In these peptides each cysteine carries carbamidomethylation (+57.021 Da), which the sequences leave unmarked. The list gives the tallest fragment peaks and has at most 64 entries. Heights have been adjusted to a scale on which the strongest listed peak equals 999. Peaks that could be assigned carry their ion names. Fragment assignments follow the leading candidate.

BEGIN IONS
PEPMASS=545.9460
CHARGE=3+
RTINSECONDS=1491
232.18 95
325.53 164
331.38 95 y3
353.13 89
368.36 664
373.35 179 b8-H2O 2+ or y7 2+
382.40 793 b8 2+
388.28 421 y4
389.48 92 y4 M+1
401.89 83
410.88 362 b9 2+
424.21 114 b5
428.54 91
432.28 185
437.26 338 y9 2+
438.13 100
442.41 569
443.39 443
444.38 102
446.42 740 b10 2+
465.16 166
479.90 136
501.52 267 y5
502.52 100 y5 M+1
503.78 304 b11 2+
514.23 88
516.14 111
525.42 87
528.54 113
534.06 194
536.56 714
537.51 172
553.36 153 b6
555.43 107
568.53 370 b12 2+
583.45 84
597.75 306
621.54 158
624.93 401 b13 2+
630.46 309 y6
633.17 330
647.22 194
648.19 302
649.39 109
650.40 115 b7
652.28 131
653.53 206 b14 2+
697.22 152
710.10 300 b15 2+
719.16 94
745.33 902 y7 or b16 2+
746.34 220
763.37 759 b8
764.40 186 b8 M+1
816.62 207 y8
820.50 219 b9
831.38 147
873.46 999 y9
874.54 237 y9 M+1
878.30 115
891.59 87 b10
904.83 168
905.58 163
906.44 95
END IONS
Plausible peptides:
1) ASAHGEPLGADEIGLAK: high, 90%
Modified residues: none
Mass error: -6.2 ppm
Intensity explained: 56%
Cleavages seen: 11 of 16
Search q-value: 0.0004
From protein: Transketolase (tkt, A0A136WCQ8)
Order not shown by the fragments: A1-G5, A16-K17

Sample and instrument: Species listed for the study: Acetobacterium wieringae and Anaerotignum neopropionicum DSM 3847. Recorded for this sample: strain: Acetobacterium wieringae strain JM + Anaerotignum neopropionicum DSM 3847; material: cell pellet; treatment: carbon monoxide with 20 mM acetate; medium: basal medium with 1 mM formate, 0.1 g/L yeast extract, 20 mM acetate, CO/N2/CO2 (50:30:20) headspace; time: day 15; extract: SDS lysate, in-gel trypsin digest; fraction: gel slice 2. Digestion of the proteins employed trypsin. Fragmentation was carried out by CID, with LTQ Orbitrap as the instrument. Fragment tolerance: 0.5 m/z.